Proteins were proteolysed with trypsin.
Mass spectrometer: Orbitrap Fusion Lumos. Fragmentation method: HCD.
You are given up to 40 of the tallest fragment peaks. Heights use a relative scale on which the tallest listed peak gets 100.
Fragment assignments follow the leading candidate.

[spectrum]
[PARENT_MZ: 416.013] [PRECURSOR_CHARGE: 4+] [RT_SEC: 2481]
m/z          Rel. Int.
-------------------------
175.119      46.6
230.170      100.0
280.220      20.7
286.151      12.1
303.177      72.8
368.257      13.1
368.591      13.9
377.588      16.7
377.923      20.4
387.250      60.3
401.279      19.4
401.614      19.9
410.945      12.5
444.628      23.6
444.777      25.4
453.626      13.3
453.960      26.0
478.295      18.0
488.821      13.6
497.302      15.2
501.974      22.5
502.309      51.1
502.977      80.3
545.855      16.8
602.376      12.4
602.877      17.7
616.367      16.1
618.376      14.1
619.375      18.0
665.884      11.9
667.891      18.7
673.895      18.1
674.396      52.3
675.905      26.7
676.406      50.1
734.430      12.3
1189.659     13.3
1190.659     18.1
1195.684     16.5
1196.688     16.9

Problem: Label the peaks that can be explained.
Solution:
| m/z | ion |
|---|---|
| 230.170 | cleaved tag |
| 303.177 | y2 |
| 387.250 | b3²⁺ |
| 175.119 | y1 |
| 444.777 | y5²⁺ |
| 377.923 | b4³⁺ 13C |
| 377.588 | b4³⁺ |
| 453.626 | b6³⁺ |
| 286.151 | y2-NH3 |

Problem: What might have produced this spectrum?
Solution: [+229.1629]-K[+229.1629]ADK[+229.1629]VEQR
Estimated confidence: very strong, 99%

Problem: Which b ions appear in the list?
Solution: b3, b4 and b6.

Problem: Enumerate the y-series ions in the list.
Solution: y1, y2 and y5.